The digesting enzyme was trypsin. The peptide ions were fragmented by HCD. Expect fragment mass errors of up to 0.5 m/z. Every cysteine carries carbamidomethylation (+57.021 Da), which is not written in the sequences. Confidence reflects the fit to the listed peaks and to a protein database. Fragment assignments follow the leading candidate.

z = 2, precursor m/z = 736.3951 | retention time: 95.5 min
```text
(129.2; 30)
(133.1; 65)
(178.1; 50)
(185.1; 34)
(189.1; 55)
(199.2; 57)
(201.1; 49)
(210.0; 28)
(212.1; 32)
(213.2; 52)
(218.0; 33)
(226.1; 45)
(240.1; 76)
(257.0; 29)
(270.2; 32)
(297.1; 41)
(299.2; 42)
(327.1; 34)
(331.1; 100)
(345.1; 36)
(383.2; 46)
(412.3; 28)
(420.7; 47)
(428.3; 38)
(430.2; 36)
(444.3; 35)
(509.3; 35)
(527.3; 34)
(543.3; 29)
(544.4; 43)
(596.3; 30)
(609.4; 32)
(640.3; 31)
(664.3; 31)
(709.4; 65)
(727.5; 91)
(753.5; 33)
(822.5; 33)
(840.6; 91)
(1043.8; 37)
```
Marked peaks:
189.1: y2+
201.1: b2+
240.1: b3-H2O+
327.1: b4-H2O+
345.1: b4+
444.3: y4-H2O+
543.3: b6+
596.3: b7-H2O+
727.5: precursor-H2O++
840.6: b9+
Interpretation: AEGSPTAILIGCLVA 0.90
Modified residues: only the fixed ones | Elemental formula: C64H110N16O21S | Calculated monoisotopic mass: 1470.7752 Da | Mass error: +0.3 ppm | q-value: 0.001 | Residues the ladder does not order: A1-E2, G3-S4, P5-T6, A7-L9, I10-L13, V14-A15